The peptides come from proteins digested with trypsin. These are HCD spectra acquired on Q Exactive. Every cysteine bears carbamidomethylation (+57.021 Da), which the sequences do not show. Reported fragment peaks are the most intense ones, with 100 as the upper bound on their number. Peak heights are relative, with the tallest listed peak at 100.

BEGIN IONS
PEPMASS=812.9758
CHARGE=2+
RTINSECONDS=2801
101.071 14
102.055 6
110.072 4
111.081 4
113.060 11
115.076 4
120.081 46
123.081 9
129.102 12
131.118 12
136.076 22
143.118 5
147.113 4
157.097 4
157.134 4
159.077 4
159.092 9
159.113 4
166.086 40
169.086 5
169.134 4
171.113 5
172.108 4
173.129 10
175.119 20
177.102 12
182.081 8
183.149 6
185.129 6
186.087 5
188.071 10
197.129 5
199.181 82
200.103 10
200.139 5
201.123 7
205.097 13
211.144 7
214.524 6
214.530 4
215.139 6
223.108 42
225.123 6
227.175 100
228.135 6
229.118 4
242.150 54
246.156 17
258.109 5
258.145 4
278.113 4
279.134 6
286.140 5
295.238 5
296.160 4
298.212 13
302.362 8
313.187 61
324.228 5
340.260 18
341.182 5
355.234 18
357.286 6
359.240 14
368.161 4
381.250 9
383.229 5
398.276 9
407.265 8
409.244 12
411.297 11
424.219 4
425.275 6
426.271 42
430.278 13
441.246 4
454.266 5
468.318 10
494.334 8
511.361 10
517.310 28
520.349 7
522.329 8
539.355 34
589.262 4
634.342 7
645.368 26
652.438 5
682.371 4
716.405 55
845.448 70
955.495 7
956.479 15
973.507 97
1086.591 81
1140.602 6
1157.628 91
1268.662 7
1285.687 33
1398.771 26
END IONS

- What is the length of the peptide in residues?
  Peptide length = 15 residues.

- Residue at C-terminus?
  Arginine, i.e. R.

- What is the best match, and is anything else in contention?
  IILQALQEAQSALAR
Certainty: very strong
Also possible: n/a

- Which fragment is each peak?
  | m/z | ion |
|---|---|
| 175.119 | y1 |
| 246.156 | y2 |
| 359.240 | y3 |
| 430.278 | y4 |
| 517.310 | y5 |
| 645.368 | y6 |
| 716.405 | y7 |
| 845.448 | y8 |
| 973.507 | y9 |
| 1086.591 | y10 |
| 1157.628 | y11 |
| 1285.687 | y12 |
| 1398.771 | y13 |
| 227.175 | b2 |
| 340.260 | b3 |
| 468.318 | b4 |
| 539.355 | b5 |
| 652.438 | b6 |
| 955.495 | y9-H2O |
| 956.479 | y9-NH3 |
| 1140.602 | y11-NH3 |
| 1268.662 | y12-NH3 |
| 634.342 | y12-H2O²⁺ |
| 522.329 | b5-NH3 |
| 199.181 | a2 |
| 511.361 | a5 |
| 157.134 | internal AL-CO |
| 159.077 | internal SA |
| 172.108 | internal QA-CO |
| 185.129 | internal AL |
| 200.103 | internal QA |
| 242.150 | internal LQ |
| 258.109 | internal QE |
| 313.187 | internal LQA |
| 355.234 | internal ILQ |
| 426.271 | internal ILQA |
| 441.246 | internal QALQ |
| 101.071 | imm Q |
| 102.055 | imm E |

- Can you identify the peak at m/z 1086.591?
  m/z 1086.591: y10, the last 10 residues (LQEAQSALAR), charge 1+.

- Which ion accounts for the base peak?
  m/z 227.175 is due to b2, that is, the first 2 residues (II), charge 1+.